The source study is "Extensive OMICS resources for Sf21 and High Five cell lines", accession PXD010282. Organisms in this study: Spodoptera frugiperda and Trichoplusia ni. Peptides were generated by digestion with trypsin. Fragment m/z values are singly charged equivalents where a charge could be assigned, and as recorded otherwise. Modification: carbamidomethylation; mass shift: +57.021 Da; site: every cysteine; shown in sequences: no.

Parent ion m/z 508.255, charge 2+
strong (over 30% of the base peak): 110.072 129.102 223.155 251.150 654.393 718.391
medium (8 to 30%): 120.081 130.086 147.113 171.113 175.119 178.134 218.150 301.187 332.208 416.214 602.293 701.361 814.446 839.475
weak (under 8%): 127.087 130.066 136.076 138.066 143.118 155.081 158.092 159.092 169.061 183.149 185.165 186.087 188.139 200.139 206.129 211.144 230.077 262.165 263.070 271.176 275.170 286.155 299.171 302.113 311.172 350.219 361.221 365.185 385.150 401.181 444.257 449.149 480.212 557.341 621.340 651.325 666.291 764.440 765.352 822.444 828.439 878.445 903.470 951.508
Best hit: HLVWDM(ox)AK (0.99)
Formula: C46H70N12O12S; Bond coverage: 7 of 7; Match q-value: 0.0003; Neutral mass: 1014.495 Da
Peak identities: Imm-H (110.07), a2 (223.16), b2 (251.15), y1-H2O (129.10), y6-CH4SO (701.36), y1 (147.11), b3-H2O (332.21), y3-CH4SO (301.19), y1-NH3 (130.09), y5-CH4SO (602.29), y7-CH4SO (814.45), y4-CH4SO (416.21), y2 (218.15), b3 (350.22), y3 (365.19), b5 (651.33), internal-VWD (401.18), y5 (666.29), y4 (480.21), Imm-W (159.09), internal-VW (286.16), internal-WD (302.11), internal-DM(ox) (263.07), y7 (878.45), internal-WDM(ox) (449.15), y2-H2O (200.14)